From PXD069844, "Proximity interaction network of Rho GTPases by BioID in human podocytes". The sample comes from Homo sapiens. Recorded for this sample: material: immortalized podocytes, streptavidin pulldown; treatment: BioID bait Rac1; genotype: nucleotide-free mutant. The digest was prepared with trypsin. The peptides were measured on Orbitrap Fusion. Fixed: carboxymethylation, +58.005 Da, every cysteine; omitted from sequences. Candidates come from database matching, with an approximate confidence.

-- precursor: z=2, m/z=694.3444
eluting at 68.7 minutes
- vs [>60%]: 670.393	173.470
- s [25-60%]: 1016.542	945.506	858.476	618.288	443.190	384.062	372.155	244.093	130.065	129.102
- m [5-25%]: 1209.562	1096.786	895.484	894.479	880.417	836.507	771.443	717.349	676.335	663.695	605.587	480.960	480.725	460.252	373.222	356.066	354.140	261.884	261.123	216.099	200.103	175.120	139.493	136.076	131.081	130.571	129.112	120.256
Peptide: (fo)-SGAQASSTPLSPTR
How sure: moderate
Other candidates: S(fo)GAQASSTPLSPTR (very low)
Same sequence; the site is what is uncertain.
Measured neutral mass: 1386.674 Da
Fragment annotation (best match):
y1	175.120
internal AQ	200.103
a3	216.099
b3	244.093
b4-H2O	354.140
b4	372.155
y3	373.222
b5	443.190
y4	460.252
y6	670.393
y7	771.443
y8	858.476
y9	945.506
y10	1016.542